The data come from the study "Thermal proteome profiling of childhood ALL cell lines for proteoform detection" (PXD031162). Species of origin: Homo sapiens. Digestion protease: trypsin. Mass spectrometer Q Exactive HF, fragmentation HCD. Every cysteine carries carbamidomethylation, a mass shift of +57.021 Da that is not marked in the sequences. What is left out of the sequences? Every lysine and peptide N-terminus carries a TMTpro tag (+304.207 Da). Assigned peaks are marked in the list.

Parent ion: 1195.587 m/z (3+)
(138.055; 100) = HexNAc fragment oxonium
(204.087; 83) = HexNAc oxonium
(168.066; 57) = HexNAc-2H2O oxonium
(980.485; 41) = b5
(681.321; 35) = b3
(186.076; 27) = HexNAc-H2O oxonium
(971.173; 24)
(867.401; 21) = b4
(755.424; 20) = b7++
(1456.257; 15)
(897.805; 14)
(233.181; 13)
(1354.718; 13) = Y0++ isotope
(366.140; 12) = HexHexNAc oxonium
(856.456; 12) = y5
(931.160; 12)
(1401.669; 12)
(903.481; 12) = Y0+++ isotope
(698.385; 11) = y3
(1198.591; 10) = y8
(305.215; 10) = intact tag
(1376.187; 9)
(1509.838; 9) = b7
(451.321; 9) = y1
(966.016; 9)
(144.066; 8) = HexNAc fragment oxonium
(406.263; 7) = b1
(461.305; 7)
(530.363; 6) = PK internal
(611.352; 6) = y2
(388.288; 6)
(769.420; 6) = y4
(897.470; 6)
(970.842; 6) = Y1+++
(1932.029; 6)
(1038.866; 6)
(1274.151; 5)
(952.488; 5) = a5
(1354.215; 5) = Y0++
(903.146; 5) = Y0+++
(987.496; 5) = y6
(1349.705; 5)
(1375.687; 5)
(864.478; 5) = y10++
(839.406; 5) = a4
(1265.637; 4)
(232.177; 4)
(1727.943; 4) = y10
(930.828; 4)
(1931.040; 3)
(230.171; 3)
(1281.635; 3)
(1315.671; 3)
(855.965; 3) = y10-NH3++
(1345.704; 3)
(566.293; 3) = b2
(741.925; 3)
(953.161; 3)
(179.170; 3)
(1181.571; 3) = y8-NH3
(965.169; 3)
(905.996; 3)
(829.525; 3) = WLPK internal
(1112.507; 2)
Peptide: TCDWLPKPNMSASCK plus an N-glycan near 876 Da; its composition is open, taking the precursor as the M+1 isotope peak
Chance of being right: 90%
Observed mass: 3583.739 Da